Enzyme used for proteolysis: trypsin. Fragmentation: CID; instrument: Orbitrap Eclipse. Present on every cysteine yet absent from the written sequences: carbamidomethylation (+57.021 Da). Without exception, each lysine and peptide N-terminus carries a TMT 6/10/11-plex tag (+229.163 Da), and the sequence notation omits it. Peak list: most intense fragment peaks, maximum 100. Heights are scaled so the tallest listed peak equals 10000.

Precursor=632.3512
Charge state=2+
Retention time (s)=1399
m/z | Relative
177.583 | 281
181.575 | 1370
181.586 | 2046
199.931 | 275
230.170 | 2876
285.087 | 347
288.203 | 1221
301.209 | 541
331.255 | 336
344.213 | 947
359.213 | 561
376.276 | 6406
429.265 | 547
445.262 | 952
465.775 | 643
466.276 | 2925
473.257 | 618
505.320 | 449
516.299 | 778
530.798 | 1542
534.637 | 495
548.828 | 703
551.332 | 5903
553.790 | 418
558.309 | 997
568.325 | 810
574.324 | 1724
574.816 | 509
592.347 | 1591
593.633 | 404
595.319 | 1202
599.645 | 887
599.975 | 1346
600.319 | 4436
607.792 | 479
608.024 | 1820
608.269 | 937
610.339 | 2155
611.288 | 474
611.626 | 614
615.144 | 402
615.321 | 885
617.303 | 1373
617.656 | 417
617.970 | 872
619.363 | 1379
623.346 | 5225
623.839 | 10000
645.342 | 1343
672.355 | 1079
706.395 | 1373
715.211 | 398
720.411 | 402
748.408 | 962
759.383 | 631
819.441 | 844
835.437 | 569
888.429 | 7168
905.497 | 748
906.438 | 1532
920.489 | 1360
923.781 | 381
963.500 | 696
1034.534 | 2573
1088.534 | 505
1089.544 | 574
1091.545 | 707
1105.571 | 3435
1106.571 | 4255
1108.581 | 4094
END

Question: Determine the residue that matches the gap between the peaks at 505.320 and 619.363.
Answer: The gap is 114.043, which matches asparagine (N), residue mass 114.043.

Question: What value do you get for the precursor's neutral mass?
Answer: The expression (m/z − 1.00728) × 2 evaluates to 1262.688 Da.

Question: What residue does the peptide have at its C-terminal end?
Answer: Lysine (K)

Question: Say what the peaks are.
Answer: y1 +K 376.276, y2 +E 505.320, y3 +N 619.363, y4 +E 748.408, y5 +A 819.441, y6 +T 920.489, b1 +N 344.213, b2 +T 445.262, b3 +A 516.299, b4 +E 645.342, b5 +N 759.383, b6 +E 888.429, prec-H2O++ 623.346, prec-NH3++ 623.839, tag ion 230.170

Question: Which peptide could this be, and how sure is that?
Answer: NTAENEK (very high, 99%)

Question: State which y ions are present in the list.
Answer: y1, y2, y3, y4, y5 and y6.

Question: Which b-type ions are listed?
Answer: b1, b2, b3, b4, b5 and b6.

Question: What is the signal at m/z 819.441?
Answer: m/z 819.441 is due to y5, that is, the last 5 residues (AENEK), charge 1+.